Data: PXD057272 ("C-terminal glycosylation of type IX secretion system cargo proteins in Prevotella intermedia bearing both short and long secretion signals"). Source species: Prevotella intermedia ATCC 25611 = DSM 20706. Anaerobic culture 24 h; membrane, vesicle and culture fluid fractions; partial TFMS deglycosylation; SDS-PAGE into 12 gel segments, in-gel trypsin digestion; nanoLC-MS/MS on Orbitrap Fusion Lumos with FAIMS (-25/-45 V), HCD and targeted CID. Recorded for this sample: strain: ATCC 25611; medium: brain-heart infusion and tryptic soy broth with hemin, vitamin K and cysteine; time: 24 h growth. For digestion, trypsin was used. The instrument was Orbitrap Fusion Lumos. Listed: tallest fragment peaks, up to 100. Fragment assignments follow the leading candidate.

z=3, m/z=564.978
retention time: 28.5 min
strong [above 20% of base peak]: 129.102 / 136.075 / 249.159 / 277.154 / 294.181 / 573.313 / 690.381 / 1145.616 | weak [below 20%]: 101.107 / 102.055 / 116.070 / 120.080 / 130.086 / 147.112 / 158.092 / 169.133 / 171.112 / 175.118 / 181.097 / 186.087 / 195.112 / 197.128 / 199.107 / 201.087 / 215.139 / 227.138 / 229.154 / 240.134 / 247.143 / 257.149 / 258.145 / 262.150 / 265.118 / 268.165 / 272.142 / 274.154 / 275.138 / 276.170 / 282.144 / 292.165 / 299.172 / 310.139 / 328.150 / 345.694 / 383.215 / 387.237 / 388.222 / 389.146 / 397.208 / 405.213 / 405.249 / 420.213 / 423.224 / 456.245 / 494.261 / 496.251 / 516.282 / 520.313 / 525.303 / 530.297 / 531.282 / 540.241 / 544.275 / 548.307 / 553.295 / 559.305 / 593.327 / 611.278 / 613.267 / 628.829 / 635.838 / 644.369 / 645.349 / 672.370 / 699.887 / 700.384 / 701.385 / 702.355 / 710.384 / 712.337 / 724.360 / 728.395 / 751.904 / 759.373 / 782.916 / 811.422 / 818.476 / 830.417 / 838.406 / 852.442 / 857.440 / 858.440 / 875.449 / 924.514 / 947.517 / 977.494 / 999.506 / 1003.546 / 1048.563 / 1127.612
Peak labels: 147.112 [y_1 +K], 294.181 [y_2 +F], 423.224 [y_3 +E], 494.261 [y_4 +A], 593.327 [y_5 +V], 690.381 [y_6 +P], 345.694 [y_6^2], 818.476 [y_7 +K], 947.517 [y_8 +E], 1048.563 [y_9 +T], 1145.616 [y_10 +P], 573.313 [y_10^2], 701.385 [y_12^2 +LE(me)], 782.916 [y_13^2 +Y], 292.165 [b_2 +KY], 405.249 [b_3 +L], 548.307 [b_4 +E(me)], 875.449 [b_7 +PTE], 1003.546 [b_8 +K], 129.102 [y_1-H2O], 130.086 [y_1-NH3], 276.170 [y_2-H2O], 277.154 [y_2-NH3], 405.213 [y_3-H2O], 672.370 [y_6-H2O], 1127.612 [y_10-H2O], 635.838 [y_11-H2O^2], 274.154 [b_2-H2O], 275.138 [b_2-NH3], 387.237 [b_3-H2O], 388.222 [b_3-NH3], 530.297 [b_4-H2O], 531.282 [b_4-NH3], 728.395 [b_6-H2O], 857.440 [b_7-H2O], 101.107 [a_1], 520.313 [a_4], 559.305 [precursor-NH3^3], 169.133 [internal PV-CO], 171.112 [internal VA], 181.097 [internal PT-H2O], 197.128 [internal PV], 199.107 [internal PT], 201.087 [internal AE], 229.154 [internal LE(me)-CO], 240.134 [internal EK-H2O], 257.149 [internal LE(me)], 258.145 [internal EK], 268.165 [internal PVA], 310.139 [internal PTE-H2O], 328.150 [internal PTE], 397.208 [internal PVAE], 420.213 [internal YLE(me)], 456.245 [internal PTEK], 544.275 [internal PVAEF], 553.295 [internal PTEKP], 102.055 [immonium E], 120.080 [immonium F], 136.075 [immonium Y]
Putative peptide: KYLE(me)PTEKPVAEFK (90%)
Mods: methylation on E4; Elemental formula: C80H125N17O23; Calculated monoisotopic mass: 1691.9134 Da; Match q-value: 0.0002; Stretches of unproven order: none